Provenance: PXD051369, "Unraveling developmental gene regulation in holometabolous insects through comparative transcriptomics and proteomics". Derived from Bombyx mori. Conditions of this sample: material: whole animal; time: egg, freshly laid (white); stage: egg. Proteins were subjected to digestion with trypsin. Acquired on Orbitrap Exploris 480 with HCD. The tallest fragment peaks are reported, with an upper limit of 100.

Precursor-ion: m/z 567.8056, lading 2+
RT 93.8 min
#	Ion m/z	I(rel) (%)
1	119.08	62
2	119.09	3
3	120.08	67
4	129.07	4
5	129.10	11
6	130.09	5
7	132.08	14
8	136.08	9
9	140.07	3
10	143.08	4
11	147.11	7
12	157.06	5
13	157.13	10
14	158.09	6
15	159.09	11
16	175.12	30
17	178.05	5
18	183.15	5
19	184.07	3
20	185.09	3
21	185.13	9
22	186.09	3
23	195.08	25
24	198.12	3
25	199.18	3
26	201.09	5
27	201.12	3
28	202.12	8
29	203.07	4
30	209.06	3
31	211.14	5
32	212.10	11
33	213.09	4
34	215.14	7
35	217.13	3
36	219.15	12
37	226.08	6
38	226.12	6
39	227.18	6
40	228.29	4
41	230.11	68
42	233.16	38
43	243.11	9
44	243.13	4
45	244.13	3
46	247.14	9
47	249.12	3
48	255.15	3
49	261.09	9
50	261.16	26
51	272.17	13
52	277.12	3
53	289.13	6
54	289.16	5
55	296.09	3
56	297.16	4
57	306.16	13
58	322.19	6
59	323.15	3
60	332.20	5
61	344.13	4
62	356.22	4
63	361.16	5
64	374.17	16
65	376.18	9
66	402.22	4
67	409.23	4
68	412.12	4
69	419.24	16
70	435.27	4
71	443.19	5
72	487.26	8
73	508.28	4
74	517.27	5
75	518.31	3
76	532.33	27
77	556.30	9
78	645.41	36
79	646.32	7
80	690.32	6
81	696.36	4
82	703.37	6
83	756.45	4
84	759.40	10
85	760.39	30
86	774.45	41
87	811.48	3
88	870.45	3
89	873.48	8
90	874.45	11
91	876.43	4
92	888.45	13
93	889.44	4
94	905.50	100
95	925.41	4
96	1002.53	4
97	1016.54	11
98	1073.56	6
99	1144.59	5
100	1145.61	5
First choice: TQMELLIMR (confident, 99%)
Mods: none
Error: +2.6 ppm
Explained intensity: 39%
Bonds covered: 8 of 8
Protein's organism: Bombyx mori
Neutral mass: 1133.597 Da
Labelled peaks:
175.12 → y1+
306.16 → y2+
419.24 → y3+
532.33 → y4+
645.41 → y5+
774.45 → y6+
905.50 → y7+
517.27 → y8++
230.11 → b2+
361.16 → b3+
158.09 → y1-NH3+
289.13 → y2-NH3+
402.22 → y3-NH3+
756.45 → y6-H2O+
508.28 → y8-H2O++
212.10 → b2-H2O+
213.09 → b2-NH3+
344.13 → b3-NH3+
202.12 → a2+
356.22 → internal ELL
374.17 → internal MEL
487.26 → internal MELL
Likely co-fragmented peptide: NQEAIAAEIGFFHPR (3+, m/z 567.29): b2+ 243.11, y2+ 272.17, y3+ 409.23, b4+ 443.19, y4+ 556.30, y5+ 703.37, y6+ 760.39, y7+ 873.48, y9+ 1073.56, y10+ 1144.59